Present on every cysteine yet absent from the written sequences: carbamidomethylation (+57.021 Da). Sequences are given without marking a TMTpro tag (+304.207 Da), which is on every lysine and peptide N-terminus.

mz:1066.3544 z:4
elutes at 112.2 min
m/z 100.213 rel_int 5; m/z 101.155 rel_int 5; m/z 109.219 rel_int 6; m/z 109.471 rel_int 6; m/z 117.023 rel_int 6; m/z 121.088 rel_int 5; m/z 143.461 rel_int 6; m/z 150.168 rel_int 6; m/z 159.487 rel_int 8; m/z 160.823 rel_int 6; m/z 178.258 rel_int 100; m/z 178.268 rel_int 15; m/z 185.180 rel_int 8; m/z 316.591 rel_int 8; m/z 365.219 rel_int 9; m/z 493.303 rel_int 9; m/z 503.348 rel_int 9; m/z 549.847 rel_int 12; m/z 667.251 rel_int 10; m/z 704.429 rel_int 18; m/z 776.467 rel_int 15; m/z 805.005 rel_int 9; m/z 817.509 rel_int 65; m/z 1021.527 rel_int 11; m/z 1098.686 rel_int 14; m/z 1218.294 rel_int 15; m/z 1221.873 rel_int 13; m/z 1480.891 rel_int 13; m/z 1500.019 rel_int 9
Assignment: VVSNLPAITMEEVAPVSVSDAALLAPEEIKEK (60%)
Measured neutral mass: 4261.388 Da
Fragment ions: b5 at 817.509; b4 at 704.429; y8++ at 776.467; b8 at 1098.686; y7 at 1480.891; b2 at 503.348

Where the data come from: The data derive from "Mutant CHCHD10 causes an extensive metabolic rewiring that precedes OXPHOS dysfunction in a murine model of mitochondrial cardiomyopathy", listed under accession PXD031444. Species sampled: Mus musculus. The sample: material: heart. Digestion was done with trypsin. Spectra from Orbitrap Fusion Lumos, fragmentation method HCD.